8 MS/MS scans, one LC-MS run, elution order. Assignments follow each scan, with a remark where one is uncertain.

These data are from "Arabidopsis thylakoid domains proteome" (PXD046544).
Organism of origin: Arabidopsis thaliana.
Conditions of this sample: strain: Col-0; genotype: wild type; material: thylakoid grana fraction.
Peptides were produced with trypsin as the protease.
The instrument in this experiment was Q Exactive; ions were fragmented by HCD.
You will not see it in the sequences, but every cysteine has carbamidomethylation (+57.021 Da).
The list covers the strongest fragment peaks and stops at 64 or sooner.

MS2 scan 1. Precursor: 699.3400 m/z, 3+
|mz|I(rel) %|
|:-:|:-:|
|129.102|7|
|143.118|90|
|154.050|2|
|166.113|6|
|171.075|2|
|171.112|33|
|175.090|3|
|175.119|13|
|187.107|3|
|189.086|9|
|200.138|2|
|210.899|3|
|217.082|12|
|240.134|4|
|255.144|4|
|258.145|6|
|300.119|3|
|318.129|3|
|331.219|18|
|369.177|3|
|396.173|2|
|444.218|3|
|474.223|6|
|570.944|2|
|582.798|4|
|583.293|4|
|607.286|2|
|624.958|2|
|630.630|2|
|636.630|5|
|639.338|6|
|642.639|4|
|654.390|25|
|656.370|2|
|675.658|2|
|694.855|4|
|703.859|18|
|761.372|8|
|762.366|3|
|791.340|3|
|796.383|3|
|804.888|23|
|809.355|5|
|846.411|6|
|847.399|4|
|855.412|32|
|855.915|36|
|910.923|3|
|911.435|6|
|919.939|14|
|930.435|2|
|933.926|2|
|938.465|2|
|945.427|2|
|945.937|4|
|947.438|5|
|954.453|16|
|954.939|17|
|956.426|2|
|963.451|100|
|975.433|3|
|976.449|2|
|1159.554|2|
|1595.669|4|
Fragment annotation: y1 +R (175.119); y2 +R (331.219); y2^2 (166.113); y9^2 (582.798); y10^2 +L (639.338); y11^2 +E (703.859); y12^2 +D (761.372); y13^2 +S (804.888); y14^2 +T (855.412); y15^2 +E (919.939); y16^2 +S (963.451); y16^3 (642.639); y17^3 +V (675.658); b2 +AV (171.112); b3 +S (258.145); y5-17 (583.293); y7-18 (947.438); y7-18^2 (474.223); y11-18^2 (694.855); y13-17^2 (796.383); y14-18^2 (846.411); y15-18^2 (910.923); y16-18^2 (954.453); y16-17^2 (954.939); b3-18 (240.134); b4-18 (369.177); a2 (143.118); TS-18 internal (171.075); VS internal (187.107); TS internal (189.086); AK internal (200.138); SE internal (217.082); SET-18 internal (300.119); SET internal (318.129); y14^2 13C (855.915)
Matches:
* AVSETSDELAKW[Oxidation]YGPDRR	medium

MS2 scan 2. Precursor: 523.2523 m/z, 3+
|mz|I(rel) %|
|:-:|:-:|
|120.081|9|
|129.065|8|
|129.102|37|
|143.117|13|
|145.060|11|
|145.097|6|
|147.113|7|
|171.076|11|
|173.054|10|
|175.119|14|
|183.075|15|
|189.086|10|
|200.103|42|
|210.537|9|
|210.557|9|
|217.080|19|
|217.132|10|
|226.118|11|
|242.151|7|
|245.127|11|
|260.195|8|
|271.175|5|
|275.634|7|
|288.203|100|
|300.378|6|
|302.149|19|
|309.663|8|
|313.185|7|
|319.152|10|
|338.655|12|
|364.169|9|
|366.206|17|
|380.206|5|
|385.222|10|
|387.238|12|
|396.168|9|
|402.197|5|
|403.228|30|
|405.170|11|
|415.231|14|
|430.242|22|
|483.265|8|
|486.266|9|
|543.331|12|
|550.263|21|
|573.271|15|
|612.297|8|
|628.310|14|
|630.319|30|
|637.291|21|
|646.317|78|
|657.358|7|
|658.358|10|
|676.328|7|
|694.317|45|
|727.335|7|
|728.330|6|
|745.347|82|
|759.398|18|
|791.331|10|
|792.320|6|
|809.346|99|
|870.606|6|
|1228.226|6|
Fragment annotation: y1 +R (175.119); y2 +L (288.203); y3 +D (403.228); y4 +M[Oxidation] (550.263); y4^2 (275.634); y5 +S (637.291); y5^2 (319.152); y6 +G (694.317); y7 +N[Deamidated] (809.346); y7^2 (405.170); y11^2 (612.297); y12^2 +K (676.328); b2 +TD (217.080); b6 (646.317); b7 +I (759.398); b7^2 (380.206); y2-17 (271.175); y3-18 (385.222); y4-64 (486.266); y6-64 (630.319); y6-18^2 (338.655); y7-64 (745.347); y7-18 (791.331); y7-17 (792.320); y7-18^2 (396.168); b6-18 (628.310); a2 (189.086); GS internal (145.060); N[Deamidated]G internal (173.054); PF-28 internal (217.132); PF internal (245.127); PFG internal (302.149); PFGI internal (415.231); KPFG internal (430.242); F immonium (120.081)
Matches:
* TDKPFGIN[Deamidated]GSM[Oxidation]DLR	high

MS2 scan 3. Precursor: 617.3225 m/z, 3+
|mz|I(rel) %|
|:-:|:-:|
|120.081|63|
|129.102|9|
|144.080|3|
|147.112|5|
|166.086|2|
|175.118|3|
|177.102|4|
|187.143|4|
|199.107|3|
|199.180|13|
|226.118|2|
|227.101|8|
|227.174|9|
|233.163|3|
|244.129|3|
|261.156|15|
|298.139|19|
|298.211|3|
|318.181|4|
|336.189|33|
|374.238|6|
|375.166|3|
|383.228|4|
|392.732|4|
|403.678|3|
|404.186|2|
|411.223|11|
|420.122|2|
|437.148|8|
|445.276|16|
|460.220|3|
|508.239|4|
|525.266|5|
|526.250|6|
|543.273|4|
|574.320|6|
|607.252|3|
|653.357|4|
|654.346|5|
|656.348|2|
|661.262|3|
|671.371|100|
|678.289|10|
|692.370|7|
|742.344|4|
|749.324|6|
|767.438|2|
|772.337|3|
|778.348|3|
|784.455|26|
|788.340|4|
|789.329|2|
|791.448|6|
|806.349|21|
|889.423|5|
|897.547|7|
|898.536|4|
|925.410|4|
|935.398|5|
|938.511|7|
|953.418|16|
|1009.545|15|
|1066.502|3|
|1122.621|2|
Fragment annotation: y1 +K (147.112); y2 +N (261.156); y3 +L (374.238); y4 +A (445.276); y5 +E (574.320); y6 +P (671.371); y6^2 (336.189); y7 +I (784.455); y7^2 (392.732); y8 +I (897.547); b3 +W[Dioxidation]AM[Oxidation] (437.148); b5 +LG (607.252); b6 +A (678.289); b7 +A (749.324); b8 +G (806.349); b9 +F (953.418); b10 +I (1066.502); y1-18 (129.102); y2-17 (244.129); y6-18 (653.357); y6-17 (654.346); b8-18 (788.340); b9-64 (889.423); b9-18 (935.398); a8 (778.348); PE-28 internal (199.107); II-28 internal (199.180); PE internal (227.101); II internal (227.174); PEA internal (298.139); GFI internal (318.181); IPEA internal (411.223); PEALN internal (525.266); F immonium (120.081)
Matches:
* W[Dioxidation]AM[Oxidation]LGAAGFIIPEALNK	fairly high

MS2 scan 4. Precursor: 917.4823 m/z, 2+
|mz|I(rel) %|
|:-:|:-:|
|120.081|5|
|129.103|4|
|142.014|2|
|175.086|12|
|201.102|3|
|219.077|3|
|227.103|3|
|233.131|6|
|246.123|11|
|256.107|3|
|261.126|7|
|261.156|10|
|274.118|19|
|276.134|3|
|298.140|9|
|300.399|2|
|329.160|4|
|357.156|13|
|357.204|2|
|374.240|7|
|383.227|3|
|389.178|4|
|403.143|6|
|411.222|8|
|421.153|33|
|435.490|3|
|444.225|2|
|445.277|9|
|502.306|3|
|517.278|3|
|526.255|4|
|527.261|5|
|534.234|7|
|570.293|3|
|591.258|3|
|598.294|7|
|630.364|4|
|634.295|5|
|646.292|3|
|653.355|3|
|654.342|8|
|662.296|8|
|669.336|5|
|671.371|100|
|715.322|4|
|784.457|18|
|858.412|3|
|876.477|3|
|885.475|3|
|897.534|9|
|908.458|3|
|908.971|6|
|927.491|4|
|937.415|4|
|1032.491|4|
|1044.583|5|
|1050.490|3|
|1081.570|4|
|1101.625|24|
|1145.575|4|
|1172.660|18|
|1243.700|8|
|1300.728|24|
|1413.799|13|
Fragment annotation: y2 +NK (261.156); y3 +L (374.240); y4 +A (445.277); y6 +PE (671.371); y7 +I (784.457); y8 +I (897.534); y10 +GF (1101.625); y11 +A (1172.660); y12 +A (1243.700); y13 +G (1300.728); y14 +L (1413.799); b2 +W[Oxidation]A (274.118); b3 +M[Oxidation] (421.153); b4 +L (534.234); b5 +G (591.258); b6 +A (662.296); b9 +AGF (937.415); b10 +I (1050.490); y1-18 (129.103); y6-18 (653.355); y6-17 (654.342); b2-18 (256.107); b3-64 (357.156); b3-18 (403.143); b5-64 (527.261); b6-64 (598.294); b7-64 (669.336); b7-18 (715.322); b10-18 (1032.491); b11-18 (1145.575); a1 (175.086); a2 (246.123); precursor-64^2 (885.475); precursor-17^2 (908.971); PE internal (227.103); M[Oxidation]L-28 internal (233.131); M[Oxidation]L internal (261.126); AGF internal (276.134); PEA internal (298.140); IPEA internal (411.222); F immonium (120.081)
Matches:
* W[Oxidation]AM[Oxidation]LGAAGFIIPEALNK	medium

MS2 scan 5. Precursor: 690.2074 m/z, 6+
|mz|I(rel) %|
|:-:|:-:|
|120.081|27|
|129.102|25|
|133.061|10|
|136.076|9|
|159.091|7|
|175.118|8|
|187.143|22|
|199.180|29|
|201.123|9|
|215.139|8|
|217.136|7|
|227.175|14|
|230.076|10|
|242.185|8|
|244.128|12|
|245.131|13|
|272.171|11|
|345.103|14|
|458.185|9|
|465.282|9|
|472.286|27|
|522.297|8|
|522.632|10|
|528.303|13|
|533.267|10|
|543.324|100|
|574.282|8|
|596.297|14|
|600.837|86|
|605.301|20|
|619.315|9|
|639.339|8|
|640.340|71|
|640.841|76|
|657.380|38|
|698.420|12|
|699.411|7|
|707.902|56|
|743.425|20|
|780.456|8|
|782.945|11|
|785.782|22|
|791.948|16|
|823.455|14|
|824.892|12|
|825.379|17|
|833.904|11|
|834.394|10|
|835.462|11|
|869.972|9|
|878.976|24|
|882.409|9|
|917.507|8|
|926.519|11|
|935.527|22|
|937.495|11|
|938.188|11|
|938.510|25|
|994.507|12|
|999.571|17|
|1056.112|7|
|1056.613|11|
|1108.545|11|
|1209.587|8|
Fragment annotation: y1 +R (175.118); y2 +P (272.171); y4 +SL (472.286); y10^2 (543.324); y11^2 +N[Deamidated] (600.837); y12^2 +L (657.380); y13^2 +T (707.902); y14^2 +A (743.425); y15^2 +P (791.948); y15^3 (528.303); y16^2 +S (835.462); y17^2 +S (878.976); y18^2 +L (935.527); y19^2 +K (999.571); y20^2 +I (1056.112); y22^3 +ML (785.782); y26^3 (938.188); b2 +II (227.175); b4 +TH (465.282); b7 +PNF (823.455); b8 +N (937.495); b9 +G (994.507); b10 +N (1108.545); b11 +T (1209.587); b11^2 (605.301); b15^2 (833.904); y15-18^2 (782.945); y17-18^2 (869.972); y18-18^2 (926.519); b11-18^2 (596.297); b15-18^2 (824.892); b15-17^2 (825.379); a2 (199.180); IT-28 internal (187.143); LS internal (201.123); IT internal (215.139); IM-28 internal (217.136); DN internal (230.076); IK internal (242.185); IM internal (245.131); DND internal (345.103); LDND internal (458.185); F immonium (120.081); y20^2 13C (1056.613)
Matches:
* IITHPNFNGNTLDNDIMLIKLSSPATLN[Deamidated]SRVATVSLPR at M+2	fairly high

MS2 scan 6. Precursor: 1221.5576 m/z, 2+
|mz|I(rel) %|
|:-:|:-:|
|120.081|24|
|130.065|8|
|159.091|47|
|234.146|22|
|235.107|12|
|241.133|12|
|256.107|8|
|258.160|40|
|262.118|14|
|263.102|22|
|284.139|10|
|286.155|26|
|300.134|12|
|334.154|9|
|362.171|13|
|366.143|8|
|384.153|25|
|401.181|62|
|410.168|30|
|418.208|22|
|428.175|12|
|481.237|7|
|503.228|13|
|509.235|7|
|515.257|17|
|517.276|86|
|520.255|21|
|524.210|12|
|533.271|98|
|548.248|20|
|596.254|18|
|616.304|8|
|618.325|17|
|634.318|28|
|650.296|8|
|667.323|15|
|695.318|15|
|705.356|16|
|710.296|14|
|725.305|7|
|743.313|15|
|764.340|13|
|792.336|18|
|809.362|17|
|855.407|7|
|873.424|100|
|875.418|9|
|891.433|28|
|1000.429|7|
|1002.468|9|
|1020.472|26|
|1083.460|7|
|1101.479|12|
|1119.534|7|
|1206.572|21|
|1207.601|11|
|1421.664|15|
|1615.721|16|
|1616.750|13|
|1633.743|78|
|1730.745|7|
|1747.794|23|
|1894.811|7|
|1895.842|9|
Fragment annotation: y2 +SK (234.146); y4 +PW[Oxidation] (533.271); y5 +T (634.318); y6 +A (705.356); y7 +W (891.433); y8 +E (1020.472); y9 +V (1119.534); y10 +S (1206.572); y12 +SQ (1421.664); y14 +PD (1633.743); y15 +N (1747.794); b2 +WV (286.155); b3 +D (401.181); b4 +F (548.248); b5 +F (695.318); b6 +N (809.362); y3-18 (418.208); y4-18 (515.257); y5-18 (616.304); y7-18 (873.424); y8-18 (1002.468); y14-18 (1615.721); y15-17 (1730.745); b6-17 (792.336); a2 (258.160); a4 (520.255); a5 (667.323); DF-28 internal (235.107); FN internal (262.118); DF internal (263.102); PW[Oxidation] internal (300.134); VDF internal (362.171); DFF internal (410.168); PDSQ internal (428.175); VDFF internal (509.235); DFFN internal (524.210); F immonium (120.081); W immonium (159.091)
Matches:
* WVDFFNPDSQSVEWATPW[Oxidation]SK	medium
* WVDFFNPDSQSVEWATP[Oxidation]WSK	very low

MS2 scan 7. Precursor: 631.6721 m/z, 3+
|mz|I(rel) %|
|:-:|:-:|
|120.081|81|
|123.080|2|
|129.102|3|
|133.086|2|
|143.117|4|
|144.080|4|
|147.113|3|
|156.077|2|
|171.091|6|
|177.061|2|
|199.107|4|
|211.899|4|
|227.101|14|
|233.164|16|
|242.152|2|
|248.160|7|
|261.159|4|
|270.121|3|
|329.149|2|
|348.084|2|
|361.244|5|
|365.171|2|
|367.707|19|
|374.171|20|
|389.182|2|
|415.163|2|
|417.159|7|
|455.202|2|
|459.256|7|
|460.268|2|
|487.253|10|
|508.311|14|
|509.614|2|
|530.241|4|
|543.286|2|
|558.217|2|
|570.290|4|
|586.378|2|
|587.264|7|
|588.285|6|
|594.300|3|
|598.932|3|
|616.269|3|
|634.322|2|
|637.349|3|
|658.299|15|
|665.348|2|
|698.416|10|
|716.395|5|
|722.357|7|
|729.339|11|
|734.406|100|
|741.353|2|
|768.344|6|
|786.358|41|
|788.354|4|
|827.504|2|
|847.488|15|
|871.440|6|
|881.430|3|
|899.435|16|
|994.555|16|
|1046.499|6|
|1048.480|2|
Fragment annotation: y1 +K (147.113); y2 +T (248.160); y3 +L (361.244); y4 +F (508.311); y5 +E (637.349); y6 +P (734.406); y6^2 (367.707); y7 +I (847.488); y8 +F (994.555); b3 +[Formyl]-WAM (417.159); b4 +L (530.241); b5 +G (587.264); b6 +A (658.299); b7 +A (729.339); b8 +G (786.358); b9 +I (899.435); b10 +F (1046.499); y1-18 (129.102); y6-18 (716.395); b8-18 (768.344); b9-18 (881.430); a9 (871.440); PE-28 internal (199.107); PE internal (227.101); IF-28 internal (233.164); IF internal (261.159); PEF internal (374.171); FIPE internal (487.253); F immonium (120.081)
Matches:
* [Formyl]-WAMLGAAGIFIPEFLTK	fairly high

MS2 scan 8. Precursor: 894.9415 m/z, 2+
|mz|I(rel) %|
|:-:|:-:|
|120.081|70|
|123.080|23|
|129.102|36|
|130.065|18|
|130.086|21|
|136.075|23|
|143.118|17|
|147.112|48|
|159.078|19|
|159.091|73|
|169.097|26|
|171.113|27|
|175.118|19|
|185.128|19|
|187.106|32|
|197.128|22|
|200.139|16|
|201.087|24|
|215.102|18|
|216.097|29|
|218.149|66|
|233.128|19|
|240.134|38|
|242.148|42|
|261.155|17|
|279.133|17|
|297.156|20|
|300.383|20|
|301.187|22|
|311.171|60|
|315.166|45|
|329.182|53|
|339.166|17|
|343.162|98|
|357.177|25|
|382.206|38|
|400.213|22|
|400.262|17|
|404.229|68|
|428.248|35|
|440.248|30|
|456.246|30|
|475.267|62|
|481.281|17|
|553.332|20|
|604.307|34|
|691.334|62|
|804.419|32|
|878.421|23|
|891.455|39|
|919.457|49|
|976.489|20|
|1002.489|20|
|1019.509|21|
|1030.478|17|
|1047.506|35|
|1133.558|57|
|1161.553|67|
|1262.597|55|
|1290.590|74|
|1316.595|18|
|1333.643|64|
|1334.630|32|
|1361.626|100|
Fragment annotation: y1 +K (147.112); y2 +A (218.149); y3 +W (404.229); y4 +A (475.267); y5 +E (604.307); y6 +S (691.334); y7 +L (804.419); y8 +S[Formyl] (919.457); y9 +Q (1047.506); y10 +N (1161.553); y11 +E (1290.590); y12 +A (1361.626); b2 +VS (187.106); b4 +AG (315.166); b5 +L (428.248); y1-18 (129.102); y1-17 (130.086); y2-18 (200.139); y9-17 (1030.478); b2-18 (169.097); b3-18 (240.134); b4-18 (297.156); b6-18 (481.281); GL-28 internal (143.118); SA internal (159.078); GL internal (171.113); LA internal (185.128); AE internal (201.087); SAG internal (216.097); AGL internal (242.148); SAGL internal (329.182); QS[Formyl]L-18 internal (339.166); QS[Formyl]L internal (357.177); W immonium (159.091)
Matches:
* VSAGLAENQS[Formyl]LSEAWAK	medium